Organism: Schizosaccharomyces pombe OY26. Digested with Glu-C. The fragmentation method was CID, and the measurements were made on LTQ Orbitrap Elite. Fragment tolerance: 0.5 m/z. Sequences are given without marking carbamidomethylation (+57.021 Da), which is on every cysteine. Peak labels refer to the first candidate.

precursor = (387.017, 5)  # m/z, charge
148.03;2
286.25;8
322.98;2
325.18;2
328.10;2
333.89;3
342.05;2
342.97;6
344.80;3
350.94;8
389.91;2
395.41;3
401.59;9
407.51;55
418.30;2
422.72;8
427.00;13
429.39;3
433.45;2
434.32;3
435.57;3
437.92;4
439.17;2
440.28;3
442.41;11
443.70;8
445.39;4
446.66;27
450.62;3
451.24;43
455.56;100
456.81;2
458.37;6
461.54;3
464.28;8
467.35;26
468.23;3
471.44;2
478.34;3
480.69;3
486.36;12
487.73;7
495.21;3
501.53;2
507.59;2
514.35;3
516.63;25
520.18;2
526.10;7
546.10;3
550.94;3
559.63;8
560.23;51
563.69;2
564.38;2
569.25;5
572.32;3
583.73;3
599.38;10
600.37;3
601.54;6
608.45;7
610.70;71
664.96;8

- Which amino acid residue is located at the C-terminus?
  It is glutamate (E).

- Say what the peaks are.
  {"148.03": "y1", "407.51": "y11(3+) or b8(2+)", "464.28": "y13(3+)", "478.34": "y4", "516.63": "y9(2+)", "560.23": "y10(2+)", "599.38": "b6", "600.37": "b6 13C", "610.70": "y11(2+)"}

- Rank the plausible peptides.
  INKGEGITSGLRKVDKSE
Confidence: high, 99%
Runners-up: none close

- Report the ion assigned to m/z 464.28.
  The ion y13(3+) gives the peak at m/z 464.28; it corresponds to the last 13 residues (GITSGLRKVDKSE), charge 3+.

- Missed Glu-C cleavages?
  No cut occurred after E5, so the count is 1.

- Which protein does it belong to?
  Adenylyl cyclase-associated protein (cap1, P36621), residues 341 to 358.

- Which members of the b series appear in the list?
  b6.